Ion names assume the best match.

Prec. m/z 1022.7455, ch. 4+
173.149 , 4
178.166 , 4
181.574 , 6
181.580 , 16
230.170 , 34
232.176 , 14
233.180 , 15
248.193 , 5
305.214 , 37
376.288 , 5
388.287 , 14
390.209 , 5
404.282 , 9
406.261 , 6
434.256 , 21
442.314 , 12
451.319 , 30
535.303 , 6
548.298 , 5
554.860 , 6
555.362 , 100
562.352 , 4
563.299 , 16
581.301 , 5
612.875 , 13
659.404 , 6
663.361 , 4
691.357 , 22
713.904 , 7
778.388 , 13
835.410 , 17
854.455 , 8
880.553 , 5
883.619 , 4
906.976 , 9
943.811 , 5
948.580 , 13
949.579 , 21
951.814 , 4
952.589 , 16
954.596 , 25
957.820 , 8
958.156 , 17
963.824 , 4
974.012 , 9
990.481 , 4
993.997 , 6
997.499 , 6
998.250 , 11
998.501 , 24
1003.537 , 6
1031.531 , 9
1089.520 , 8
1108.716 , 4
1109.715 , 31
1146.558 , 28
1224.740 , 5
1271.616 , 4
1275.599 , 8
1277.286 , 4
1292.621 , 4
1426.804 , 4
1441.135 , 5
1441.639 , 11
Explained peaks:
- y1, 451.32
- y2, 883.62
- y2(2+), 442.31
- y4, 1109.72
- y4(2+), 555.36
- y5, 1224.74
- y5(2+), 612.88
- y7, 1426.80
- y7(2+), 713.90
- y11(2+), 906.98
- b1, 434.26
- b2, 563.30
- b3, 691.36
- b4, 778.39
- b5, 835.41
- b7, 1031.53
- b8, 1146.56
- b9, 1275.60
- b10(2+), 854.46
- b13(2+), 997.50
- b15-H3PO4(2+), 1089.52
- b22-H3PO4(2+), 1441.14
- a1, 406.26
- a2, 535.30
- a3, 663.36
- a7, 1003.54
- precursor-H3PO4(4+), 998.25
- EK(+304.21) internal, 562.35
- PEK(+304.21) internal, 659.40
- intact tag, 305.21
- precursor-H3PO4(4+)+i, 998.50
- b22-H3PO4(2+)+i, 1441.64
Top candidate: (+304.21)-EEQSGPVDEK(+304.21)GNDS(+79.97)DGEAESDDPEK(+304.21)K(+304.21) (near certain)
PTMs: a TMTpro tag on the N-terminus, a TMTpro tag on K10, phosphorylation on S14, a TMTpro tag on K25 and a TMTpro tag on K26 | Chemical formula: C142[13C]28H272N35[15N]8O69P | Error: -0.2 ppm | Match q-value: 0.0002 | Neutral mass: 4086.953 Da

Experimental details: This sample is of Mus musculus origin. The study asks how the Parkinson's disease-linked LRRK2 G2019S variant, and a kinase-dead D1994A mutant, change LRRK2 substrate phosphorylation in mouse bone marrow-derived macrophages after lysosomal damage. Wild-type and mutant macrophages, untreated or treated with LLOMe, were compared by TMTpro 16-plex proteomics and phosphoproteomics with four replicates per condition. Sample conditions: material: bone marrow-derived macrophages. Proteins were cut into peptides with trypsin. Instrument used: Orbitrap Eclipse. Fragmentation used: HCD.